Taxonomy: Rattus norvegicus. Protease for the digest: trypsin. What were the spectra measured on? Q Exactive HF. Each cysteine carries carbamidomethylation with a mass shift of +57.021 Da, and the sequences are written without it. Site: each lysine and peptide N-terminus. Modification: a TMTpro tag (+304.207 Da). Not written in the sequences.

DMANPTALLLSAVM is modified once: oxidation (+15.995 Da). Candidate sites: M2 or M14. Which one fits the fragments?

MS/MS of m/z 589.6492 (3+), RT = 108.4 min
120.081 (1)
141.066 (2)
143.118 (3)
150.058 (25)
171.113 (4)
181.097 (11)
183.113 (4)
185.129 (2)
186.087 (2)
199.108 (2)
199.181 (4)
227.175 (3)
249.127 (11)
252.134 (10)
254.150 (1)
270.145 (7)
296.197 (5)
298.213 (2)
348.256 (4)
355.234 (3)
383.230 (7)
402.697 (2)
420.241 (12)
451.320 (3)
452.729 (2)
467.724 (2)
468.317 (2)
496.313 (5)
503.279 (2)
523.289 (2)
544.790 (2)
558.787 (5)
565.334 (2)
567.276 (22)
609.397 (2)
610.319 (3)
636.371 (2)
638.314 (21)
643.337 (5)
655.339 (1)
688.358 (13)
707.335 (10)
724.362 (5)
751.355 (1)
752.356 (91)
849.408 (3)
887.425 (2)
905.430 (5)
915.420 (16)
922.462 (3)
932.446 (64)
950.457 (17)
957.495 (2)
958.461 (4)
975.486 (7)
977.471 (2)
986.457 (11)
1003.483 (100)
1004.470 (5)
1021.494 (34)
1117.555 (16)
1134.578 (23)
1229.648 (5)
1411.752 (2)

The evidence from y1 at 150.058, b4 at 752.356 and b7 at 1021.494 fits M2 and not M14. M2 bears the modification, and the peptide is DM(ox)ANPTALLLSAVM.

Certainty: almost certain
Matched peaks: 143.118 AV-28 internal, 150.058 y1, 171.113 AV internal, 181.097 PT-18 internal, 185.129 AL internal, 186.087 AN internal, 199.108 PT internal, 199.181 LL-28 internal, 227.175 LL internal, 249.127 y2, 252.134 PTA-18 internal, 270.145 PTA internal, 298.213 ALL internal, 383.230 PTAL internal, 420.241 b1, 496.313 PTALL internal, 503.279 b2-64, 567.276 b2, 609.397 PTALLL internal, 610.319 a3, 638.314 b3, 688.358 b4-64, 724.362 a4, 752.356 b4, 849.408 b5, 922.462 a6, 932.446 b6-18, 950.457 b6, 957.495 b7-64, 1003.483 b7-18, 1004.470 b7-17, 1021.494 b7, 1117.555 b8-17, 1134.578 b8, 1229.648 b9-18